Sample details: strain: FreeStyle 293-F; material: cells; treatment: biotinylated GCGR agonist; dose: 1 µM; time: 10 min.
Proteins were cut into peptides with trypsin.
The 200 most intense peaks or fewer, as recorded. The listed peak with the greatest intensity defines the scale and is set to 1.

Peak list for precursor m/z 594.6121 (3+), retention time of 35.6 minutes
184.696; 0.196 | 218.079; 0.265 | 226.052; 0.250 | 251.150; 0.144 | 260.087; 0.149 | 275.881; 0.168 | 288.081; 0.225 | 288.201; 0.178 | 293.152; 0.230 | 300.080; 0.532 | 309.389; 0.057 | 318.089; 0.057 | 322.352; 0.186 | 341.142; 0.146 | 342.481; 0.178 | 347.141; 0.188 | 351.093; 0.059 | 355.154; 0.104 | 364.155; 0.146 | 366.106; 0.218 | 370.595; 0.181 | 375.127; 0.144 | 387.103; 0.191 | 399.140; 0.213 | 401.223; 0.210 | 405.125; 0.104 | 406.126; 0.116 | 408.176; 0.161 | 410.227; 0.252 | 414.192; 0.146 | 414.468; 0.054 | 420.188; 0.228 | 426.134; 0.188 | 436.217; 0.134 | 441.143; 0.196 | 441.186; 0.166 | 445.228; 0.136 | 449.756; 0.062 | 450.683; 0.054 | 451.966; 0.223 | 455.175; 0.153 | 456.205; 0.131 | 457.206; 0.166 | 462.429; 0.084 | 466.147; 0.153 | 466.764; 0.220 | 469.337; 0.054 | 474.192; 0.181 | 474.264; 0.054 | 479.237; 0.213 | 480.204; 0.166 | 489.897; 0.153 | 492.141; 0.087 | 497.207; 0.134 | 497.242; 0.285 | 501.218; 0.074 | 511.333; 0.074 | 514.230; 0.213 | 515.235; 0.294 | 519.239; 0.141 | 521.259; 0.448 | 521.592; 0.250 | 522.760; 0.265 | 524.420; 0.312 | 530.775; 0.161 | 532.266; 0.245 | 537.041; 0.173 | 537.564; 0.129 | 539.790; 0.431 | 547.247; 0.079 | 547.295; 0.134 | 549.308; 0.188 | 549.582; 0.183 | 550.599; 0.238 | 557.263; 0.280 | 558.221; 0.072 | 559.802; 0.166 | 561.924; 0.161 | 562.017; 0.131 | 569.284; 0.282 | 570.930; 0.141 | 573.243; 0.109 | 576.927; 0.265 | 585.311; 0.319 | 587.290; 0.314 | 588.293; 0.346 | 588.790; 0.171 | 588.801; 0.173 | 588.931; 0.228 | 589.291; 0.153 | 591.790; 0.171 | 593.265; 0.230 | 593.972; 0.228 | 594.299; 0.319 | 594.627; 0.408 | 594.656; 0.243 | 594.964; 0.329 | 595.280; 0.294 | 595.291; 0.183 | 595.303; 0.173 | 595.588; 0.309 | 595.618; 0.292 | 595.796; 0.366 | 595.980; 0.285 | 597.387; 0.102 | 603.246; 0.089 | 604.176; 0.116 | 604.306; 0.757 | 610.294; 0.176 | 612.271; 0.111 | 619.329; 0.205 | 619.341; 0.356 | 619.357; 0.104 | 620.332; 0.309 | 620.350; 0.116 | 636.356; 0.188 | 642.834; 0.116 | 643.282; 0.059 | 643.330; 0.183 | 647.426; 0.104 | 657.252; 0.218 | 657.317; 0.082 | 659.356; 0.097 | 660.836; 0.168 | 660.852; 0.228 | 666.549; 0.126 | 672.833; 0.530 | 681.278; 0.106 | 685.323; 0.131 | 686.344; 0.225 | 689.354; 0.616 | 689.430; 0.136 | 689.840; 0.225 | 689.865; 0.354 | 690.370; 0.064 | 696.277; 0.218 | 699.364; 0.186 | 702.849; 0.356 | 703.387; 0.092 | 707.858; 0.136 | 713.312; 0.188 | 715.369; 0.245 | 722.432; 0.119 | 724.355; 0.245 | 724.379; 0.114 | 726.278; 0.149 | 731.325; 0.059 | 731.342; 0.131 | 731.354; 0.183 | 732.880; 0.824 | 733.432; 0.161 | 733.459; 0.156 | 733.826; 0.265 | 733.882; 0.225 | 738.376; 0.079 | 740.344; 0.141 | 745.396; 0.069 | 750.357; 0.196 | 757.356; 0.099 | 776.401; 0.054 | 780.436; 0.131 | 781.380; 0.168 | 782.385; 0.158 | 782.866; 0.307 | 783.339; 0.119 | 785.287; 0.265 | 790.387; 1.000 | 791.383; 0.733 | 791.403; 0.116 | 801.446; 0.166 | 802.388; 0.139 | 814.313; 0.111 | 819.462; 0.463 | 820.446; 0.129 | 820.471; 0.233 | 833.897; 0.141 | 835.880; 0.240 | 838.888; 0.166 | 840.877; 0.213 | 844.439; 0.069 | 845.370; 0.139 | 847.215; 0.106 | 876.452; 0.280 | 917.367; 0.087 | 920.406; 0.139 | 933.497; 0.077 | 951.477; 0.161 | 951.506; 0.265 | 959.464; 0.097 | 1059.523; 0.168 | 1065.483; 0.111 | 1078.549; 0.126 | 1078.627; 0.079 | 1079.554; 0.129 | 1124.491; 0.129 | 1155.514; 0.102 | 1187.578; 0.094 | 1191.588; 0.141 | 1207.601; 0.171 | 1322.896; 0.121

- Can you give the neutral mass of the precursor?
  It comes to 1780.814 Da, via (m/z − 1.00728) × 3.

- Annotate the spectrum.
  288.20 (y2), 619.34 (y5), 819.46 (y7), 410.23 (y7++), 1078.55 (y9), 539.79 (y9++), 1207.60 (y10), 604.31 (y10++), 660.85 (y11++), 689.35 (y12++), 732.88 (y13++), 790.39 (y14++), 833.90 (y15++), 318.09 (b3), 405.13 (b4), 801.45 (y7-H2O), 401.22 (y7-H2O++), 530.78 (y9-H2O++), 724.36 (y13-NH3++), 781.38 (y14-H2O++), 300.08 (b3-H2O), 814.31 (b8-H2O), 588.93 (p-NH3+++), 260.09 (int DSG), 347.14 (int QMS), 445.23 (int IGHH), 620.35 (y5 isotope), 820.47 (y7 isotope), 1079.55 (y9 isotope)

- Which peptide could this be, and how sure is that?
  DSDSGLEQMSIGHHIR [99%]

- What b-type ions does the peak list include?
  b3 and b4.

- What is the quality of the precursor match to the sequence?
  The mass error is -1.0 ppm, as the calculated m/z is 594.6127.

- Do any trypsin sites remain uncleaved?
  None were missed.

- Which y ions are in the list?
  y2, y5, y7, y9, y10, y11, y12, y13, y14 and y15.